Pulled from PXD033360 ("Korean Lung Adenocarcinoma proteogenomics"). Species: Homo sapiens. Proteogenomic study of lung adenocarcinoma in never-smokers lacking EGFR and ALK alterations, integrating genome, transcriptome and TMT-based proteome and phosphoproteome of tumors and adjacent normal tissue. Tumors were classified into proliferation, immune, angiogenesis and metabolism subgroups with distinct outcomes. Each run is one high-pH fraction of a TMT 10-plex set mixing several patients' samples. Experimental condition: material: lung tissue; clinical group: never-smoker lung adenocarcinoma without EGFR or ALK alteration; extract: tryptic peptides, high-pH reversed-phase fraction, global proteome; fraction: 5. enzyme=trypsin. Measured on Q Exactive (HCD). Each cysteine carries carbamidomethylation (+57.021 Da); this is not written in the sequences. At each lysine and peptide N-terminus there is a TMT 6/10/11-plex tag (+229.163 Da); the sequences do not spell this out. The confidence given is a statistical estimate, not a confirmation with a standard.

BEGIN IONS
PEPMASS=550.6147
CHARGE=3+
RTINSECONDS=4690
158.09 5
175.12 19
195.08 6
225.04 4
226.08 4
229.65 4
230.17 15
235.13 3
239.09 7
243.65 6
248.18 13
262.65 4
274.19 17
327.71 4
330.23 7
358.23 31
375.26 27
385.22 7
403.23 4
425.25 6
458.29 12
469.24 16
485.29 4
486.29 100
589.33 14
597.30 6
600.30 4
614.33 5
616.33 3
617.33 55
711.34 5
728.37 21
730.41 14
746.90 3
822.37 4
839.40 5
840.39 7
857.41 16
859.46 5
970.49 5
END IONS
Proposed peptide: QQMLEWEMAVR
Probability correct: 0.99
Modified residues: only the fixed ones
Theoretical neutral mass: 1648.8268 Da
Mass error: -2.8 ppm
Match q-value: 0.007
Protein match: Spectrin beta chain, non-erythrocytic 2 (SPTBN2, O15020)
Position in protein: 1425-1435
Order not fixed by the main ion series: W6-A9
What each peak is: y1 (175.12), y2 (274.19), b1 (358.23), b2 (486.29), b3 (617.33), b4 (730.41), b5 (859.46), y1-NH3 (158.09), b3-NH3 (600.30), a1 (330.23), a2 (458.29), a3 (589.33), whole tag (230.17)